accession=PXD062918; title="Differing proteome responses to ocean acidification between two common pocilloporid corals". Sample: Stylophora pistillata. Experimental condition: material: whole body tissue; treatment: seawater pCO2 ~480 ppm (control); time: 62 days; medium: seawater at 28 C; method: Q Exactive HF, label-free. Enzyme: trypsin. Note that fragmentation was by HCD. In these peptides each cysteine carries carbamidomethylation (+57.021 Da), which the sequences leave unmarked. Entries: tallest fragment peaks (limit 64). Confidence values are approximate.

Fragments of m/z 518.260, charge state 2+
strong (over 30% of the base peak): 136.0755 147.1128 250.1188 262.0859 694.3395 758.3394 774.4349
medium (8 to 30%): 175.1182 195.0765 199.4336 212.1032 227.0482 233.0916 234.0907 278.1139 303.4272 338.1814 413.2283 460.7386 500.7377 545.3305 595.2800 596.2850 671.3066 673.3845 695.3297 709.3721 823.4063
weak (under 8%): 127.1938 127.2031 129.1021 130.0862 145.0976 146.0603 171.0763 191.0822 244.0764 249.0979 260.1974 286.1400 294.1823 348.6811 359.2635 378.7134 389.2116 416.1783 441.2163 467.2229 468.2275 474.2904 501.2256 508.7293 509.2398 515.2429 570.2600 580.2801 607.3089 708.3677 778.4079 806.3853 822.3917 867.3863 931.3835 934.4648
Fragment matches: 147.1128: y1, 260.1974: y2, 359.2635: y3, 474.2904: y4, 545.3305: y5, 673.3845: y6, 774.4349: y7, 934.4648: y8, 262.0859: b2, 129.1021: y1-H2O, 130.0862: y1-NH3, 378.7134: y7-H2O 2+, 244.0764: b2-H2O, 234.0907: a2, 286.1400: int ADV, 416.1783: int TQAD
Interpretation: TCTQADVLK 0.99
Elemental formula: C42H74N12O16S
Intensity explained: 31%
Cleavages seen: 8 of 8
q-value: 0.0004
Source protein: C-1-tetrahydrofolate synthase, cytoplasmic (Mthfd1, A0A2B4RHW4)
Residues: 811-819
Organism: Stylophora pistillata
Measured neutral mass: 1034.505 Da
Order taken from the database: none
Probable second peptide in the scan: NYSTEM(+15.99)FK, charge 2, m/z 518.23; its peaks: 278.1139: b2, 294.1823: y2, 441.2163: y3, 570.2600: y4, 671.3066: y5, 758.3394: y6